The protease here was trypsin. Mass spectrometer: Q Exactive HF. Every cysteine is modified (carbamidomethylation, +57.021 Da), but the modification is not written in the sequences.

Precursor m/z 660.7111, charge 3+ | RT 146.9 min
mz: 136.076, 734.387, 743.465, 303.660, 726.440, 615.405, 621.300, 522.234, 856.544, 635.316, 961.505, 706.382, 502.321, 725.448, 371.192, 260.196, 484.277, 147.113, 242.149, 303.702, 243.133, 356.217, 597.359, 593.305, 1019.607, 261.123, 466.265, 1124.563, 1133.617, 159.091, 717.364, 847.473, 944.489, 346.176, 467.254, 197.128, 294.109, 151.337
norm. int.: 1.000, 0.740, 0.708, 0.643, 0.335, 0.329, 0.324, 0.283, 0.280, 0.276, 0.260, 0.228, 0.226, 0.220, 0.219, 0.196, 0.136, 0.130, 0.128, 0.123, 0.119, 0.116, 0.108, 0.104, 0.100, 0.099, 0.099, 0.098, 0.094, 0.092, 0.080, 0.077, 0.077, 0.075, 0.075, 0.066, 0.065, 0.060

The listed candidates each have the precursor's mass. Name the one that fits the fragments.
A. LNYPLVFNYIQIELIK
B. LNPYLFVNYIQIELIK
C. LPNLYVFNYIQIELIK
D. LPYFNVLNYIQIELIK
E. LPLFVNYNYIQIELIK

Which one? D, LPYFNVLNYIQIELIK. Matching b and y ions: 10 for A, 10 for B, 10 for C, 12 for D and 10 for E.

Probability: 99%
Interpreted peaks: [(147.113, "y1"), (260.196, "y2"), (502.321, "y4"), (615.405, "y5"), (743.465, "y6"), (856.544, "y7"), (1019.607, "y8"), (635.316, "b5"), (734.387, "b6"), (847.473, "b7"), (961.505, "b8"), (1124.563, "b9"), (725.448, "y6-H2O"), (726.440, "y6-NH3"), (717.364, "b6-NH3"), (944.489, "b8-NH3"), (242.149, "internal-IQ"), (243.133, "internal-IE"), (261.123, "internal-PY"), (356.217, "internal-IEL"), (371.192, "internal-QIE"), (484.277, "internal-IQIE"), (522.234, "internal-PYFN"), (621.300, "internal-PYFNV"), (136.076, "imm Y")]